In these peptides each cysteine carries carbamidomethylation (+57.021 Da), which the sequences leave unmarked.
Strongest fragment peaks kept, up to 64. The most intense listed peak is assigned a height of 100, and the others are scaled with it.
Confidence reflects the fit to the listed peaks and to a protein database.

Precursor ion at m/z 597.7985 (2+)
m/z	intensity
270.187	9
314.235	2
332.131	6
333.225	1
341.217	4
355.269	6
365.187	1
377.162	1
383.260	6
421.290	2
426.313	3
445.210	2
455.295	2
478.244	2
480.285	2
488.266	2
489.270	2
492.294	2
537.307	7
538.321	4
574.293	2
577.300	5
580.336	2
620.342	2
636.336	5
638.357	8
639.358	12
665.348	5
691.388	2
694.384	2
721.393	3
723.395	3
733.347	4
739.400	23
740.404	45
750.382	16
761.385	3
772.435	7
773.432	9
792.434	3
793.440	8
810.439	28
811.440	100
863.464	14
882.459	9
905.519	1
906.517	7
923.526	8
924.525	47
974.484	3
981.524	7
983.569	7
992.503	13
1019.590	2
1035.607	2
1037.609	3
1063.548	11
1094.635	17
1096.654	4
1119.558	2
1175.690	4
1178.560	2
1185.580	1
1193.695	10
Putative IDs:
  MAEINFNDLK (0.90)
Mods: none | Calculated monoisotopic mass: 1193.5751 Da | Precursor error: +6.2 ppm | Matched intensity: 14% | Bonds covered: 6 of 9 | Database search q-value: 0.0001 | Residues the ladder does not order: N7-K10
Labelled peaks: 750.382 (y6) | 863.464 (y7) | 992.503 (y8) | 1063.548 (y9) | 332.131 (b3) | 636.336 (y5) | 733.347 (y6-NH3) | 974.484 (y8-H2O) | 489.270 (y4) | 445.210 (b4)
Likely also present: VGLIATTGFVSK/2 at m/z 596.85, with 480.285 (y4) | 537.307 (y5) | 638.357 (y6) | 739.400 (y7) | 810.439 (y8) | 923.526 (y9)

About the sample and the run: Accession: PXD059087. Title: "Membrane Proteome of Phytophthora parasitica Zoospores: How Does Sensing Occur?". Material from Phytophthora nicotianae was analysed. Experimental condition: material: zoospore flagella membrane fraction; time: zoospore stage; medium: V8 liquid medium, then 2% water agar for 7 days, zoospores released in water; extract: membrane-enriched (Mem-PER), SDS-PAGE gel band in-gel tryptic digest. Digestion enzyme: trypsin. The instrument used was timsTOF Pro.